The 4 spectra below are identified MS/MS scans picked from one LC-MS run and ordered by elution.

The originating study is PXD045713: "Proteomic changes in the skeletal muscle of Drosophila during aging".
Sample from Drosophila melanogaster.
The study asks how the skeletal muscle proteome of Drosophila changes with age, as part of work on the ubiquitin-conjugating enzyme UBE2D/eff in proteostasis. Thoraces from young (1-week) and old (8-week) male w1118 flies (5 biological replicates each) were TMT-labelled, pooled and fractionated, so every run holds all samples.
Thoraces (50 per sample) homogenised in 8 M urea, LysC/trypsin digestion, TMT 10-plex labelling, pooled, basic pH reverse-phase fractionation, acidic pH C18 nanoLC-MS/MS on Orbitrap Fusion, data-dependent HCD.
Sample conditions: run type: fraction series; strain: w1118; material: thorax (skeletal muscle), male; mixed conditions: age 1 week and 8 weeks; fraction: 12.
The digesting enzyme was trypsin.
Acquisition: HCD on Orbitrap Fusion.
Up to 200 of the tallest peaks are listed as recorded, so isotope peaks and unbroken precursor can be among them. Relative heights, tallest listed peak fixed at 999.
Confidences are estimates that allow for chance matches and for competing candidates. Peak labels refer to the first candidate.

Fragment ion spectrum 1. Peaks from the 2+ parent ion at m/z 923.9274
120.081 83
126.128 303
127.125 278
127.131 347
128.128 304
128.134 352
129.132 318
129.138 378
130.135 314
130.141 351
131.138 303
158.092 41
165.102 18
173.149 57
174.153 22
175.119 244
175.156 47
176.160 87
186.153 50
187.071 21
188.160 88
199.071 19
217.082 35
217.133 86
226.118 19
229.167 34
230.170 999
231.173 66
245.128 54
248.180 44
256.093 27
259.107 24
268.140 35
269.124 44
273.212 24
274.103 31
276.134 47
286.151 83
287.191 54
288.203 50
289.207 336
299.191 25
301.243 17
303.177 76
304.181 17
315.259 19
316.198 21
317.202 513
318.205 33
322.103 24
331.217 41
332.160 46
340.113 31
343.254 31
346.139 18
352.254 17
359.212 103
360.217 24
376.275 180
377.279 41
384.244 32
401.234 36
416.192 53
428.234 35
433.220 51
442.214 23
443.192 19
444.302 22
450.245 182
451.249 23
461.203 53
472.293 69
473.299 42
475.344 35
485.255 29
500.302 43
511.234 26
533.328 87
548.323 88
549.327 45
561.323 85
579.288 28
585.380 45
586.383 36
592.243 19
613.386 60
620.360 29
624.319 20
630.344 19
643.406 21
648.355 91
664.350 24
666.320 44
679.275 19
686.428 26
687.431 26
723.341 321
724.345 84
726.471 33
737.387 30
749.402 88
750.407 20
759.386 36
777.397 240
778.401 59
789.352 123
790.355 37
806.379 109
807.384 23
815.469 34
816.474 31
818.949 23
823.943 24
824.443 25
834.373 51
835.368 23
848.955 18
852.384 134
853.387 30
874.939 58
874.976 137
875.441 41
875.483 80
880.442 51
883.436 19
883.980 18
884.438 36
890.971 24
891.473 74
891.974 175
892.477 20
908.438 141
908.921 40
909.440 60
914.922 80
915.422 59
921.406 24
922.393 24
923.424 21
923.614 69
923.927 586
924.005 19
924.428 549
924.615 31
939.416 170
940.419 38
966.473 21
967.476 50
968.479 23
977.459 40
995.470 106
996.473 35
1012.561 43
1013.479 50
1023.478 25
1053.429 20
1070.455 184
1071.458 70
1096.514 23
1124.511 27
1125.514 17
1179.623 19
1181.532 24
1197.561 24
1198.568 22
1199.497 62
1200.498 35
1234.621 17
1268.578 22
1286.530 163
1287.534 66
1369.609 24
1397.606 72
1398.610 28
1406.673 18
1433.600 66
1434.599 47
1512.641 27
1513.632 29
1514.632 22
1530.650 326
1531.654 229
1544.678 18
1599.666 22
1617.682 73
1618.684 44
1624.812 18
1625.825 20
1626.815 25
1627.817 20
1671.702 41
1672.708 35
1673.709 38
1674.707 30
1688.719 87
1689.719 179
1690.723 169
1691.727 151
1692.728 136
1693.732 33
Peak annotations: 175.119 -> y1 +R; 303.177 -> y2 +Q; 450.245 -> y3 +F; 579.288 -> y4 +E; 666.320 -> y5 +S; 723.341 -> y6 +G; 852.384 -> y7 +E; 939.416 -> y8 +S; 1070.455 -> y9 +M; 1199.497 -> y10 +E; 1286.530 -> y11 +S; 1433.600 -> y12 +F; 1530.650 -> y13 +P; 317.202 -> b1 +(+229.16)-S; 561.323 -> b3 +PF; 648.355 -> b4 +S; 777.397 -> b5 +E; 908.438 -> b6 +M; 995.470 -> b7 +S; 1124.511 -> b8 +E; 1181.532 -> b9 +G; 1397.606 -> b11 +SE; 1544.678 -> b12 +F; 158.092 -> y1-NH3; 286.151 -> y2-NH3; 433.220 -> y3-NH3; 834.373 -> y7-H2O; 921.406 -> y8-H2O; 461.203 -> y8-H2O 2+; 1053.429 -> y9-NH3; 1512.641 -> y13-H2O; 1513.632 -> y13-NH3; 630.344 -> b4-H2O; 759.386 -> b5-H2O; 977.459 -> b7-H2O; 289.207 -> a1; 533.328 -> a3; 620.360 -> a4; 749.402 -> a5; 880.442 -> a6; 967.476 -> a7; 1096.514 -> a8; 1369.609 -> a11; 914.922 -> parent-H2O 2+; 923.927 -> parent 2+; 187.071 -> internal EG; 199.071 -> internal SE-H2O; 217.082 -> internal SE; 217.133 -> internal PF-CO; 245.128 -> internal PF; 256.093 -> internal SEG-H2O; 274.103 -> internal SEG; 276.134 -> internal FQ; 332.160 -> internal PFS; 592.243 -> internal PFSEM; 679.275 -> internal PFSEMS; 120.081 -> imm F; 230.170 -> intact tag; 126.128 -> reporter; 127.125 -> reporter; 127.131 -> reporter; 128.128 -> reporter; 128.134 -> reporter; 129.132 -> reporter; 129.138 -> reporter; 130.135 -> reporter; 130.141 -> reporter; 131.138 -> reporter; 231.173 -> intact tag isotope; 304.181 -> y2 isotope; 318.205 -> b1 isotope; 451.249 -> y3 isotope; 724.345 -> y6 isotope; 750.407 -> a5 isotope; 778.401 -> b5 isotope; 853.387 -> y7 isotope; 909.440 -> b6 isotope; 915.422 -> parent-H2O 2+ isotope; 924.428 -> parent 2+ isotope; 940.419 -> y8 isotope; 968.479 -> a7 isotope; 996.473 -> b7 isotope; 1071.458 -> y9 isotope; 1125.514 -> b8 isotope; 1200.498 -> y10 isotope; 1287.534 -> y11 isotope; 1398.610 -> b11 isotope; 1434.599 -> y12 isotope; 1514.632 -> y13-NH3 isotope; 1531.654 -> y13 isotope
Rank 1: (+229.16)-SPFSEMSEGSEFQR (0.99)
Mods: a TMT 6/10/11-plex tag on the N-terminus | Theoretical neutral mass: 1845.8406 Da | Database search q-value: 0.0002 | From protein: 2-oxoglutarate dehydrogenase, mitochondrial (Ogdh1, A8JNU6) | Residues: 862-875 | Residues whose order the peaks leave open: none

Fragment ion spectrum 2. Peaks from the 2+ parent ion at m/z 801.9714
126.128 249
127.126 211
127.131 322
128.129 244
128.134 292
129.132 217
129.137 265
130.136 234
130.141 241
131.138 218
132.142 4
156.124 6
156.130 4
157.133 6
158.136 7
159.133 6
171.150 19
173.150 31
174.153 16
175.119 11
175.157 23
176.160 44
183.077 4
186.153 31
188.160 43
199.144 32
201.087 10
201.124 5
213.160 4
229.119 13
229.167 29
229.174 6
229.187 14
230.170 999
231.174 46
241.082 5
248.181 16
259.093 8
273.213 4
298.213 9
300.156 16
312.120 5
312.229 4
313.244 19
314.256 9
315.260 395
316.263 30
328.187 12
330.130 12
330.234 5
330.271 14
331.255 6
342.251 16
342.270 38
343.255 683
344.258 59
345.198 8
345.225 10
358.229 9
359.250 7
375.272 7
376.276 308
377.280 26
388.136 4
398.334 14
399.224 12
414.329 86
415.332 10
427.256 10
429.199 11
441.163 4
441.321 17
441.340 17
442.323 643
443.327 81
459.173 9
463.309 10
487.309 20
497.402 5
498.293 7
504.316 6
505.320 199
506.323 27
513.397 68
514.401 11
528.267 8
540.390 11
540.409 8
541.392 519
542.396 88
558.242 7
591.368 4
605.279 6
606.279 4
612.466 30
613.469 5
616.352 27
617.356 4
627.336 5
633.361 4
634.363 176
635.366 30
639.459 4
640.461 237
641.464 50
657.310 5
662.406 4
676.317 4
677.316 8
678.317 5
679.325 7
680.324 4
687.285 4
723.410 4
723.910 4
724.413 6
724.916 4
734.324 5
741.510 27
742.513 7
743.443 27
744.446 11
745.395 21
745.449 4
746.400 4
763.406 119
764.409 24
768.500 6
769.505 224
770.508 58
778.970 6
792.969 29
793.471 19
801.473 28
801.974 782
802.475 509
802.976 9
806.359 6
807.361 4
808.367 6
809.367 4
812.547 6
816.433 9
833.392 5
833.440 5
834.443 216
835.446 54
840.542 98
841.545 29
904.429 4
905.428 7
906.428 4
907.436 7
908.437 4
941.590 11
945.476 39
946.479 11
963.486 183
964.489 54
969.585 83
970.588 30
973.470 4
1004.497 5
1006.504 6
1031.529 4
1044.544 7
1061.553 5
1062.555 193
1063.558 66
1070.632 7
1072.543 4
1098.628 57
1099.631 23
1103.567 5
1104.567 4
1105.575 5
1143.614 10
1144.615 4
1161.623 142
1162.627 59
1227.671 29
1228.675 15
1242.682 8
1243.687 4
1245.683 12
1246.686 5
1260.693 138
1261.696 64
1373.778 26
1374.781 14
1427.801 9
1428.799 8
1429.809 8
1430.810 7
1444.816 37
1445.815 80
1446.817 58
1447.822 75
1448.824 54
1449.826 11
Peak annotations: 376.276 -> y1 +K(+229.16); 505.320 -> y2 +E; 634.363 -> y3 +E; 763.406 -> y4 +E; 834.443 -> y5 +A; 963.486 -> y6 +E; 1062.555 -> y7 +V; 1161.623 -> y8 +V; 1260.693 -> y9 +V; 343.255 -> b1 +(+229.16)-I; 442.323 -> b2 +V; 541.392 -> b3 +V; 640.461 -> b4 +V; 769.505 -> b5 +E; 840.542 -> b6 +A; 969.585 -> b7 +E; 1098.628 -> b8 +E; 1227.671 -> b9 +E; 359.250 -> y1-NH3; 487.309 -> y2-H2O; 616.352 -> y3-H2O; 745.395 -> y4-H2O; 816.433 -> y5-H2O; 945.476 -> y6-H2O; 1044.544 -> y7-H2O; 1143.614 -> y8-H2O; 1242.682 -> y9-H2O; 315.260 -> a1; 414.329 -> a2; 513.397 -> a3; 612.466 -> a4; 741.510 -> a5; 812.547 -> a6; 941.590 -> a7; 1070.632 -> a8; 792.969 -> parent-H2O 2+; 801.974 -> parent 2+; 171.150 -> internal VV-CO; 183.077 -> internal EA-H2O; 199.144 -> internal VV; 201.087 -> internal EA; 201.124 -> internal VE-CO; 229.119 -> internal VE; 241.082 -> internal EE-H2O; 259.093 -> internal EE; 298.213 -> internal VVV; 300.156 -> internal VEA; 312.120 -> internal EAE-H2O; 328.187 -> internal VVE; 330.130 -> internal EAE; 388.136 -> internal EEE; 399.224 -> internal VVEA; 427.256 -> internal VVVE; 429.199 -> internal VEAE; 459.173 -> internal EAEE; 230.170 -> intact tag; 126.128 -> reporter; 127.126 -> reporter; 127.131 -> reporter; 128.129 -> reporter; 128.134 -> reporter; 129.132 -> reporter; 129.137 -> reporter; 130.136 -> reporter; 130.141 -> reporter; 131.138 -> reporter; 132.142 -> reporter isotope; 231.174 -> intact tag isotope; 316.263 -> a1 isotope; 344.258 -> b1 isotope; 377.280 -> y1 isotope; 415.332 -> a2 isotope; 443.327 -> b2 isotope; 506.323 -> y2 isotope; 514.401 -> a3 isotope; 542.396 -> b3 isotope; 613.469 -> a4 isotope; 617.356 -> y3-H2O isotope; 635.366 -> y3 isotope; 641.464 -> b4 isotope; 742.513 -> a5 isotope; 746.400 -> y4-H2O isotope; 764.409 -> y4 isotope; 770.508 -> b5 isotope; 793.471 -> parent-H2O 2+ isotope; 802.475 -> parent 2+ isotope; 802.976 -> parent 2+ 2nd isotope; 835.446 -> y5 isotope; 841.545 -> b6 isotope; 946.479 -> y6-H2O isotope; 964.489 -> y6 isotope; 970.588 -> b7 isotope; 1063.558 -> y7 isotope; 1099.631 -> b8 isotope; 1144.615 -> y8-H2O isotope; 1162.627 -> y8 isotope; 1228.675 -> b9 isotope; 1243.687 -> y9-H2O isotope; 1261.696 -> y9 isotope
Rank 1: (+229.16)-IVVVEAEEEK(+229.16) (0.99)
Mods: a TMT 6/10/11-plex tag on the N-terminus and a TMT 6/10/11-plex tag on K10 | Theoretical neutral mass: 1601.9282 Da | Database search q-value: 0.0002 | From protein: Titin (sls, Q9I7U4) | Residues: 15387-15396 | Residues whose order the peaks leave open: none

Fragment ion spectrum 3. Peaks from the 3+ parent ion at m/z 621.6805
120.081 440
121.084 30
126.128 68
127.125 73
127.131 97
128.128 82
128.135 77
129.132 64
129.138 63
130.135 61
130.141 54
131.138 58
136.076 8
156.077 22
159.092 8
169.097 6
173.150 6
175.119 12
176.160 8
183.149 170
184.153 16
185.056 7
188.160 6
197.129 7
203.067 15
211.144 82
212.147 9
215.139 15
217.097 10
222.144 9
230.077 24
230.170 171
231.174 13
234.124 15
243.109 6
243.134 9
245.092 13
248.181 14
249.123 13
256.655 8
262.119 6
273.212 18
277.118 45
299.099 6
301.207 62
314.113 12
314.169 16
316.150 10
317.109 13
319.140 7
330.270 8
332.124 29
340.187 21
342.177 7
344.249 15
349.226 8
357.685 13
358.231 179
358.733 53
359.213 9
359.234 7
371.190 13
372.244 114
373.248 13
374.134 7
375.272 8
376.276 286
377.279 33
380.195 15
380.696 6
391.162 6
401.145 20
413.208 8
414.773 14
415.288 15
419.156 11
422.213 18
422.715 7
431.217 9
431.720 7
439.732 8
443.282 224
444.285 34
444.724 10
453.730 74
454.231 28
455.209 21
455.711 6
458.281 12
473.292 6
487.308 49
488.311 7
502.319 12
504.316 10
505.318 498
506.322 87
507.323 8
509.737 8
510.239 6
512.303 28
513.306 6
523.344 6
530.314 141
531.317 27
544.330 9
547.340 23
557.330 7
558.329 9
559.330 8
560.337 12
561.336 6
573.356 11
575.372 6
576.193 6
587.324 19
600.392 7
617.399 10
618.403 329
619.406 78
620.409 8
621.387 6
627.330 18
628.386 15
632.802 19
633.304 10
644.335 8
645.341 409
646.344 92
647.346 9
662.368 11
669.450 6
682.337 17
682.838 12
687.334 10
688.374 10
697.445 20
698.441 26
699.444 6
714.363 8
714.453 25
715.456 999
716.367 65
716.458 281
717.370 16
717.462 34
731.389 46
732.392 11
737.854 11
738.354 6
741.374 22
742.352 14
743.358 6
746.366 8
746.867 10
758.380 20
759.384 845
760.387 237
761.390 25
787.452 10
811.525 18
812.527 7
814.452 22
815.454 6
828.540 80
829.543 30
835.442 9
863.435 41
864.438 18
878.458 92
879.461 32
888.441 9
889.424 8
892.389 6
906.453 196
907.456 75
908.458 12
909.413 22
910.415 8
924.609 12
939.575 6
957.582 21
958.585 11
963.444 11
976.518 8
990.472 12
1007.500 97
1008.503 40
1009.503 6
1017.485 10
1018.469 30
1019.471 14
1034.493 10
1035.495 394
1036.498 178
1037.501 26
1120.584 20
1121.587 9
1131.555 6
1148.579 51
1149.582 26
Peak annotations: 376.276 -> y1 +K(+229.16); 505.318 -> y2 +E; 618.403 -> y3 +L; 715.456 -> y4 +P; 358.231 -> y4 2+; 828.540 -> y5 +L; 414.773 -> y5 2+; 957.582 -> y6 +E; 301.207 -> b1 +(+229.16)-A; 372.244 -> b2 +A; 443.282 -> b3 +A; 530.314 -> b4 +S; 645.341 -> b5 +D; 759.384 -> b6 +N; 906.453 -> b7 +F; 1035.495 -> b8 +E; 1148.579 -> b9 +L; 487.308 -> y2-H2O; 600.392 -> y3-H2O; 697.445 -> y4-H2O; 349.226 -> y4-H2O 2+; 939.575 -> y6-H2O; 512.303 -> b4-H2O; 627.330 -> b5-H2O; 741.374 -> b6-H2O; 742.352 -> b6-NH3; 888.441 -> b7-H2O; 889.424 -> b7-NH3; 1017.485 -> b8-H2O; 1018.469 -> b8-NH3; 1131.555 -> b9-NH3; 273.212 -> a1; 344.249 -> a2; 415.288 -> a3; 502.319 -> a4; 731.389 -> a6; 878.458 -> a7; 1007.500 -> a8; 1120.584 -> a9; 183.149 -> internal LP-CO; 185.056 -> internal SD-H2O; 203.067 -> internal SD; 211.144 -> internal LP; 215.139 -> internal EL-CO; 230.077 -> internal DN; 234.124 -> internal NF-CO; 243.134 -> internal EL; 249.123 -> internal FE-CO; 262.119 -> internal NF; 277.118 -> internal FE; 299.099 -> internal SDN-H2O; 317.109 -> internal SDN; 340.187 -> internal ELP; 391.162 -> internal NFE; 120.081 -> imm F; 230.170 -> intact tag; 126.128 -> reporter; 127.125 -> reporter; 127.131 -> reporter; 128.128 -> reporter; 128.135 -> reporter; 129.132 -> reporter; 129.138 -> reporter; 130.135 -> reporter; 130.141 -> reporter; 131.138 -> reporter; 121.084 -> imm F isotope; 184.153 -> internal LP-CO isotope; 212.147 -> internal LP isotope; 231.174 -> intact tag isotope; 358.733 -> y4 2+ isotope; 359.234 -> y4 2+ 2nd isotope; 373.248 -> b2 isotope; 377.279 -> y1 isotope; 444.285 -> b3 isotope; 488.311 -> y2-H2O isotope; 506.322 -> y2 isotope; 507.323 -> y2 2nd isotope; 513.306 -> b4-H2O isotope; 531.317 -> b4 isotope; 619.406 -> y3 isotope; 620.409 -> y3 2nd isotope; 646.344 -> b5 isotope; 647.346 -> b5 2nd isotope; 716.458 -> y4 isotope; 717.462 -> y4 2nd isotope; 732.392 -> a6 isotope; 743.358 -> b6-NH3 isotope; 760.387 -> b6 isotope; 761.390 -> b6 2nd isotope; 829.543 -> y5 isotope; 879.461 -> a7 isotope; 907.456 -> b7 isotope; 908.458 -> b7 2nd isotope; 958.585 -> y6 isotope; 1008.503 -> a8 isotope; 1009.503 -> a8 2nd isotope; 1019.471 -> b8-NH3 isotope; 1036.498 -> b8 isotope; 1037.501 -> b8 2nd isotope; 1121.587 -> a9 isotope; 1149.582 -> b9 isotope
Rank 1: (+229.16)-AAASDNFELPLEK(+229.16) (0.99)
Mods: a TMT 6/10/11-plex tag on the N-terminus and a TMT 6/10/11-plex tag on K13 | Theoretical neutral mass: 1862.0191 Da | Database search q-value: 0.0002 | Residues whose order the peaks leave open: none

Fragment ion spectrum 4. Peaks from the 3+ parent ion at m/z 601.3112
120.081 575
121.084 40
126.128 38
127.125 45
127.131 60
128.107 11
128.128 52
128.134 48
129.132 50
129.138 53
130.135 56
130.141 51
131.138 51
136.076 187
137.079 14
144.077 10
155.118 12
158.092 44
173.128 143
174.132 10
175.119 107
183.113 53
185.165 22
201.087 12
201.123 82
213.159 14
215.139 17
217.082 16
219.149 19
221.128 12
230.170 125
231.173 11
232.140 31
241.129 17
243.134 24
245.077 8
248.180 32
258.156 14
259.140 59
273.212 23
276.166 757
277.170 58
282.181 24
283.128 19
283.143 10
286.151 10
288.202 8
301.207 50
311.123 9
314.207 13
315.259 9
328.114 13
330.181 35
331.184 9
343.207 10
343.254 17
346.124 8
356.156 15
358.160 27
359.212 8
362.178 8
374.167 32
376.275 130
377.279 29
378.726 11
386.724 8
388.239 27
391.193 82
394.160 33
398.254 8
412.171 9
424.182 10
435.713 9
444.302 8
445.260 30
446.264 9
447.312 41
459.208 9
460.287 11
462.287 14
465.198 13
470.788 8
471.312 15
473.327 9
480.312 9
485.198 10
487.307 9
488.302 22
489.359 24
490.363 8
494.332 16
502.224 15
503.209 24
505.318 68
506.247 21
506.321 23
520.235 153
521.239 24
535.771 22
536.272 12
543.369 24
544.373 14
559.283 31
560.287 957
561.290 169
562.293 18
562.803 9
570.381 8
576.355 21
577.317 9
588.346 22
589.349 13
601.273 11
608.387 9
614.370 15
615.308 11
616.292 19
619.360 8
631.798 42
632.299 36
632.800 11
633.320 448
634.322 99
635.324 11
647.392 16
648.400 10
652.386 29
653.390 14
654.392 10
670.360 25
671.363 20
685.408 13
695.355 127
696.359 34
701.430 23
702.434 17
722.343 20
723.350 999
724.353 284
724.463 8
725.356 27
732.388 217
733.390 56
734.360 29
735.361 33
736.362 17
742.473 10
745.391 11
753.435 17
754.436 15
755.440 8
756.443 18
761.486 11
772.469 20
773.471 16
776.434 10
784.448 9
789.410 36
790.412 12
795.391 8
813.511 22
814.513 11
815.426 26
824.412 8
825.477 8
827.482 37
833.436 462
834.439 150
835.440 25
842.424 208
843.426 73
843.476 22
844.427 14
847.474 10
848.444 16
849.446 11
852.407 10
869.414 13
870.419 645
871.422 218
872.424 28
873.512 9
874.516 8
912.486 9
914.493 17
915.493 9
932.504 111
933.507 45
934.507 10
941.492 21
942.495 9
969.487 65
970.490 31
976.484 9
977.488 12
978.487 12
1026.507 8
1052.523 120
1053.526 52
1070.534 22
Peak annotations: 175.119 -> y1 +R; 276.166 -> y2 +T; 391.193 -> y3 +D; 520.235 -> y4 +E; 633.320 -> y5 +I; 732.388 -> y6 +V; 833.436 -> y7 +T; 932.504 -> y8 +V; 301.207 -> b1 +(+229.16)-A; 388.239 -> b2 +S; 445.260 -> b3 +G; 560.287 -> b4 +D; 723.350 -> b5 +Y; 870.419 -> b6 +F; 969.487 -> b7 +V; 1070.534 -> b8 +T; 158.092 -> y1-NH3; 258.156 -> y2-H2O; 259.140 -> y2-NH3; 374.167 -> y3-NH3; 502.224 -> y4-H2O; 503.209 -> y4-NH3; 615.308 -> y5-H2O; 616.292 -> y5-NH3; 815.426 -> y7-H2O; 914.493 -> y8-H2O; 852.407 -> b6-H2O; 1052.523 -> b8-H2O; 273.212 -> a1; 695.355 -> a5; 842.424 -> a6; 941.492 -> a7; 173.128 -> internal VT-CO; 183.113 -> internal VT-H2O; 185.165 -> internal VI-CO; 201.123 -> internal VT; 213.159 -> internal VI; 215.139 -> internal IE-CO; 217.082 -> internal DT; 243.134 -> internal IE; 245.077 -> internal ED; 314.207 -> internal TVI; 328.114 -> internal EDT-H2O; 346.124 -> internal EDT; 358.160 -> internal IED; 459.208 -> internal IEDT; 120.081 -> imm F; 136.076 -> imm Y; 230.170 -> intact tag; 126.128 -> reporter; 127.125 -> reporter; 127.131 -> reporter; 128.128 -> reporter; 128.134 -> reporter; 129.132 -> reporter; 129.138 -> reporter; 130.135 -> reporter; 130.141 -> reporter; 131.138 -> reporter; 121.084 -> imm F isotope; 137.079 -> imm Y isotope; 174.132 -> internal VT-CO isotope; 231.173 -> intact tag isotope; 277.170 -> y2 isotope; 446.264 -> b3 isotope; 521.239 -> y4 isotope; 561.290 -> b4 isotope; 562.293 -> b4 2nd isotope; 634.322 -> y5 isotope; 635.324 -> y5 2nd isotope; 696.359 -> a5 isotope; 724.353 -> b5 isotope; 725.356 -> b5 2nd isotope; 733.390 -> y6 isotope; 834.439 -> y7 isotope; 835.440 -> y7 2nd isotope; 843.426 -> a6 isotope; 844.427 -> a6 2nd isotope; 871.422 -> b6 isotope; 872.424 -> b6 2nd isotope; 915.493 -> y8-H2O isotope; 933.507 -> y8 isotope; 934.507 -> y8 2nd isotope; 942.495 -> a7 isotope; 970.490 -> b7 isotope; 1053.526 -> b8-H2O isotope
Rank 1: (+229.16)-ASGDYFVTVIEDTR (0.99)
Mods: a TMT 6/10/11-plex tag on the N-terminus | Theoretical neutral mass: 1800.9097 Da | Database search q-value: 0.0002 | Residues whose order the peaks leave open: none